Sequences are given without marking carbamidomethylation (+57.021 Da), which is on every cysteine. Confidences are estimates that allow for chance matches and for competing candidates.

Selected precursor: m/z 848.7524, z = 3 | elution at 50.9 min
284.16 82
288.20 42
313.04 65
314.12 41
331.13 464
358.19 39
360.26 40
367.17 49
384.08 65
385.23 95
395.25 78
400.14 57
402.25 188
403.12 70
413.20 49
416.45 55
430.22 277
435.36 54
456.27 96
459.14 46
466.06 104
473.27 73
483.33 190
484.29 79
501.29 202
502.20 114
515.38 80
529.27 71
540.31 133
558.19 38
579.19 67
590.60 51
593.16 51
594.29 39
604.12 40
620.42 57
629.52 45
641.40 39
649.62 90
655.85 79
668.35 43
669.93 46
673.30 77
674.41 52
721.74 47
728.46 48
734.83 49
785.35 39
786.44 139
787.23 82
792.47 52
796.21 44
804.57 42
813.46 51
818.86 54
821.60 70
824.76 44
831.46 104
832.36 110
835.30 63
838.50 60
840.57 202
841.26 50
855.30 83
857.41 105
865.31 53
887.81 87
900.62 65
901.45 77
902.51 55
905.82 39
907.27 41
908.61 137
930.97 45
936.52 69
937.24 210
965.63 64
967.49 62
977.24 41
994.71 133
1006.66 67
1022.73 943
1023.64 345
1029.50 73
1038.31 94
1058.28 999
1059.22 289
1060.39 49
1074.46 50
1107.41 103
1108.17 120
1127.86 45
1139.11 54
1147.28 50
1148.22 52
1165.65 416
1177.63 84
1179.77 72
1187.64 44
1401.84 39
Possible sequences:
* TNDVAGDGTTTATVLAQAM[Oxidation]VHEGLR - 0.90
Modified residues: oxidation on M19 | Precursor mass error: +2.7 ppm | Explained intensity: 39% | Backbone bonds with an ion: 9 of 24 | Observed mass: 2543.235 Da | Order not fixed by the main ion series: T1-D3, G8-T9, T10-A18, M19-V20, H21-G23, L24-R25
What each peak is: 288.20 y2, 331.13 b3, 402.25 a4, 413.20 b4-17, 430.22 b4, 456.27 y4-18, 483.33 b5-18, 501.29 b5, 540.31 b6-18, 558.19 b6, 673.30 b7, 831.46 b9, 857.41 y7, 936.52 y18^2, 967.49 b20^2, 1022.73 y20^2, 1058.28 y21^2, 1107.41 y22^2

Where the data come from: The sample originates from Cutibacterium granulosum DSM 20700. Cleavage enzyme: trypsin. Data were collected with CID fragmentation on Orbitrap Fusion Lumos. Fragment tolerance: 0.5 m/z.